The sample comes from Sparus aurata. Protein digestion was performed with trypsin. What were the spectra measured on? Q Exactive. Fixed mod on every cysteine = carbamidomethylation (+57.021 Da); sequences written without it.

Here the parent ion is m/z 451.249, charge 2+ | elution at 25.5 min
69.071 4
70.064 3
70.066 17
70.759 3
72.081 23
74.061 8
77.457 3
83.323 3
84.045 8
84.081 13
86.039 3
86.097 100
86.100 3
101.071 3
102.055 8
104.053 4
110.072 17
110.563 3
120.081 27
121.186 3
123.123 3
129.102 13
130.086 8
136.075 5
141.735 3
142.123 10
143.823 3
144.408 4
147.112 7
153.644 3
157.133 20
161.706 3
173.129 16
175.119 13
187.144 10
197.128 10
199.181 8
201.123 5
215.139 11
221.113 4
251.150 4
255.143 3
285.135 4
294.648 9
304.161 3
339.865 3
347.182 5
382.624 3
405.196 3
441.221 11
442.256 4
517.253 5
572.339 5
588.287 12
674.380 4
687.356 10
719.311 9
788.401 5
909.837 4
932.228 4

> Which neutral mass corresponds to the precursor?
Result 900.483 Da; calc: (m/z − 1.00728) × 2.

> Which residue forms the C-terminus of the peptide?
R, that is, arginine.

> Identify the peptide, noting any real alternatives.
ITVFHER, near certain, 99%

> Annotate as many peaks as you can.
imm. V = 72.081 | imm. T = 74.061 | imm. E-H2O = 84.045 | imm. L/I = 86.097 | imm. E = 102.055 | imm. H = 110.072 | imm. F = 120.081 | int(TV-CO) = 173.129 | y1 = 175.119 | a2 = 187.144 | b2-H2O = 197.128 | int(TV) = 201.123 | b2 = 215.139 | int(FH) = 285.135 | y4^2 = 294.648 | y2 = 304.161 | y3 = 441.221 | y4 = 588.287 | y5 = 687.356 | y6 = 788.401

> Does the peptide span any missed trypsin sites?
No.

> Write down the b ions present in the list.
b2.

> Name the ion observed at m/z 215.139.
At m/z 215.139 the ion is b2, which denotes the first 2 residues (IT), charge 1+.

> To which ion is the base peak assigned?
Peak at m/z 86.097, assigned imm. L/I: the immonium ion of leucine or isoleucine.